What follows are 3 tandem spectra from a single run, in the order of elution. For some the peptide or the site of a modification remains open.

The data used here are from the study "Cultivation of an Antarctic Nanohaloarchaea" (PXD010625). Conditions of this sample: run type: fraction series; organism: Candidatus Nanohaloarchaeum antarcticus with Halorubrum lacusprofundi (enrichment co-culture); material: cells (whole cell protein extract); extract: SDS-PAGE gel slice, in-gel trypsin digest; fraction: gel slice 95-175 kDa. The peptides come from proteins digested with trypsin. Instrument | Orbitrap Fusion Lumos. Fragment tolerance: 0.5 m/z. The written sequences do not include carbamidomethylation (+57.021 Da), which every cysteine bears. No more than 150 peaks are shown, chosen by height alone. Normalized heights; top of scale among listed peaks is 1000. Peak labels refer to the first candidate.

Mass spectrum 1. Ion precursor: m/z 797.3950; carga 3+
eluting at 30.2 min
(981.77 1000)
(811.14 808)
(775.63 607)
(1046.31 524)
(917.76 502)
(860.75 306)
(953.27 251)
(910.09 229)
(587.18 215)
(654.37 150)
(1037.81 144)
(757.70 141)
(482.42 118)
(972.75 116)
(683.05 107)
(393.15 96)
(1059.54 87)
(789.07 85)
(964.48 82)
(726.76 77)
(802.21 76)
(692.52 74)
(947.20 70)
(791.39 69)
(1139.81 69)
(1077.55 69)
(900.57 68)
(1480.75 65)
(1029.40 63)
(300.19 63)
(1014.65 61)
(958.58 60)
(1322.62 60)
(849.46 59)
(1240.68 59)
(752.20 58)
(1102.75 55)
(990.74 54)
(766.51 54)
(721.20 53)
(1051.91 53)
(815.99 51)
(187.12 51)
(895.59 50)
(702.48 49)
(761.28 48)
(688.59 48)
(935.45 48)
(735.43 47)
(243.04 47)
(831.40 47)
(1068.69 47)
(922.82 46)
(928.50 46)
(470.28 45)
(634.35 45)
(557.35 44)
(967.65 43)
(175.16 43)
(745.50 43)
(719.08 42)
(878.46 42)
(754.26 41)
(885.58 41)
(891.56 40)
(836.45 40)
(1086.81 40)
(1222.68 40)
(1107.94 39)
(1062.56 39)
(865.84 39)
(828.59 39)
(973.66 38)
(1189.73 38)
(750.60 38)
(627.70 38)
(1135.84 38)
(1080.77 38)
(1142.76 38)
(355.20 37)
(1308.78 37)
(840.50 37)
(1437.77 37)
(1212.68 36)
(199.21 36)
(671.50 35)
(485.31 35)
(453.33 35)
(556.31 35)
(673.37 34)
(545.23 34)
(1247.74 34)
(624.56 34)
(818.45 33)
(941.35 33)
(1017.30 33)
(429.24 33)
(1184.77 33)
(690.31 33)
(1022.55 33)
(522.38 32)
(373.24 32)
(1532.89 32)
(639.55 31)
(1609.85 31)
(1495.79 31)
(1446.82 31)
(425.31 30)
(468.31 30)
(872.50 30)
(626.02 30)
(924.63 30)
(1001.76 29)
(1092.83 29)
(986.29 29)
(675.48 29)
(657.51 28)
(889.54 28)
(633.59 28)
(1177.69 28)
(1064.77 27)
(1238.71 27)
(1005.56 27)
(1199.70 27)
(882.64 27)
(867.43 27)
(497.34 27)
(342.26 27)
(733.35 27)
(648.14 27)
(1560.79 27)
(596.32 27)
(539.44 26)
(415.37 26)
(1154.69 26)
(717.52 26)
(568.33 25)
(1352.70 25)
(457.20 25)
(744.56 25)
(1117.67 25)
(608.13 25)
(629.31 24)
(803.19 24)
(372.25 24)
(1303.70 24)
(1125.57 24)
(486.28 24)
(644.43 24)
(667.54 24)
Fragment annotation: nothing assigned
Proposed sequence: no peptide assigned

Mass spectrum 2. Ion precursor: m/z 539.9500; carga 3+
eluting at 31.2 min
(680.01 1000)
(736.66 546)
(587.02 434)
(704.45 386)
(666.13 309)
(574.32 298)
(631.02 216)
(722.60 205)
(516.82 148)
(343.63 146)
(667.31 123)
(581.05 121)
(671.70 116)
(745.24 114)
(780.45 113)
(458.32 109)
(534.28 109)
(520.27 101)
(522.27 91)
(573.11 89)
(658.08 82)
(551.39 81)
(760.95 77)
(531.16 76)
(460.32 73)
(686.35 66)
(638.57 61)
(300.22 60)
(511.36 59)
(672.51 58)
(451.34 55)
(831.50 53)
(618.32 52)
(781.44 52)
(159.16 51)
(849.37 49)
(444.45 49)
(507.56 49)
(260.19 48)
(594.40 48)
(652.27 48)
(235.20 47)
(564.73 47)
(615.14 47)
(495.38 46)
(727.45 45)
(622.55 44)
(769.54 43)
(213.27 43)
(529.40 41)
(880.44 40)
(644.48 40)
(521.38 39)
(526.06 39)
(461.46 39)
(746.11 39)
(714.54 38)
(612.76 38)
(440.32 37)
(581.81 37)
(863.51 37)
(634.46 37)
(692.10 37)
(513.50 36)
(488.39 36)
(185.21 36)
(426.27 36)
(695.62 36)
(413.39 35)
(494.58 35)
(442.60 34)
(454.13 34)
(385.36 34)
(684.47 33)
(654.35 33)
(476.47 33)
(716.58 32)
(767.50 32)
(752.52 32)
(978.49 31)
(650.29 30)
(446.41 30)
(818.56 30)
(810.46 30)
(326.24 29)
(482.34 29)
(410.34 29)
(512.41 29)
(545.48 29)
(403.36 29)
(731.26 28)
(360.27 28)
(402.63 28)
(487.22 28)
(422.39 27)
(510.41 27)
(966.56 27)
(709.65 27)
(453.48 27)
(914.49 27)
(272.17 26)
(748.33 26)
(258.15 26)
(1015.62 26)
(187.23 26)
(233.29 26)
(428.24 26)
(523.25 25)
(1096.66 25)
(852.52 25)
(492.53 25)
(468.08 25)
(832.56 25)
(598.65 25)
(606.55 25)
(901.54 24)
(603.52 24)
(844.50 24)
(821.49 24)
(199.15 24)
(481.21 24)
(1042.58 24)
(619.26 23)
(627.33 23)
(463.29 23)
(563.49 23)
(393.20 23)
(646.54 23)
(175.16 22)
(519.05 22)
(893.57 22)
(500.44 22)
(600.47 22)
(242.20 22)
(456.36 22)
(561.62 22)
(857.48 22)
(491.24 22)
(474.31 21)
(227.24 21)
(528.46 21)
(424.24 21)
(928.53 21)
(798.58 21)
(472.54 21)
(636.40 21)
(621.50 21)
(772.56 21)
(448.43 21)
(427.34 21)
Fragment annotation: y2 +LK = 260.19; y3 +W = 446.41; y10++ = 581.05; b4 = 458.32; b5 +A = 529.40; b8 +TRD = 901.54; b10++ +VT = 551.39; b11++ +A = 587.02; b12++ +W = 680.01; b13++ +L = 736.66; y13-H2O++ = 722.60; parent-H2O+++ = 534.28; W immonium = 159.16
Proposed sequence: RADDATRDVTAWLK - secure

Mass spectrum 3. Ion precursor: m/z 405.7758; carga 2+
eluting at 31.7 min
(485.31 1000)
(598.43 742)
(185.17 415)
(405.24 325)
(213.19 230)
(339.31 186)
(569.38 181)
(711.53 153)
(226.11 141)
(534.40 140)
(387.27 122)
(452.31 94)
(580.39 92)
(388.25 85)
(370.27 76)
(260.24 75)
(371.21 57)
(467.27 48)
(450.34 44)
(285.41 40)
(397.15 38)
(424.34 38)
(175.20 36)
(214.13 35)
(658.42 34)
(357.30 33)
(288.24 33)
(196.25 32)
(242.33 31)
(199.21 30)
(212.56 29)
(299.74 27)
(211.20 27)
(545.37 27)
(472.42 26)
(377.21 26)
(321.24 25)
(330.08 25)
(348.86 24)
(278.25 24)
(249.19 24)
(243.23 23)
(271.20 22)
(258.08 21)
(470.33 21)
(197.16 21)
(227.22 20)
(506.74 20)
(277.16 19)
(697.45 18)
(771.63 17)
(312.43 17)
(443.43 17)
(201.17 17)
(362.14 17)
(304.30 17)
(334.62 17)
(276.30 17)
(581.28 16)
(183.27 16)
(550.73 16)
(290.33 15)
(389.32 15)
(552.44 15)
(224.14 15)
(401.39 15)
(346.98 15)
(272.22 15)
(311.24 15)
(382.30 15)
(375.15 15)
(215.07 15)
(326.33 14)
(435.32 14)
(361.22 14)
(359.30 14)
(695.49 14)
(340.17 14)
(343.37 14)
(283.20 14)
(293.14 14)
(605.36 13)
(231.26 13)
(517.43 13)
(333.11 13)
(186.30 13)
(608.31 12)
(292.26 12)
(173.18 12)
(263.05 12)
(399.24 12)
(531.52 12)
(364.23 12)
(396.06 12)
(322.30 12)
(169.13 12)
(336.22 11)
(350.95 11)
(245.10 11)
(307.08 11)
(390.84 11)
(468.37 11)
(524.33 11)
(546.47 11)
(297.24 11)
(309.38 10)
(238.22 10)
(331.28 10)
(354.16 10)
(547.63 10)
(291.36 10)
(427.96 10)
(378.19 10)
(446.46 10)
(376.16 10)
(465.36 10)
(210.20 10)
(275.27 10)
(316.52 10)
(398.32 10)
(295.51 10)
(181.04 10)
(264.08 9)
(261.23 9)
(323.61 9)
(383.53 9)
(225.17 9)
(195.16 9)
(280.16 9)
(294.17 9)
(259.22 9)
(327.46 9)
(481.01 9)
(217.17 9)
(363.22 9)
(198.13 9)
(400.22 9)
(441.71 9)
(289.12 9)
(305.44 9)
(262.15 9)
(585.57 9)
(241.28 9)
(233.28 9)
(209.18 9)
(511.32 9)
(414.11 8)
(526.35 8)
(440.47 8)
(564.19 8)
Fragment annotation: y2 +LK = 260.24; y3 +Q = 388.25; y4 +P = 485.31; y5 +I = 598.43; y5++ = 299.74; y6 +I = 711.53; b2 +VI = 213.19; y3-H2O = 370.27; y5-H2O = 580.39; b5-NH3 = 534.40; a2 = 185.17; y3 isotope = 389.32; y5-H2O isotope = 581.28
Proposed sequence: VIIPQLK - probable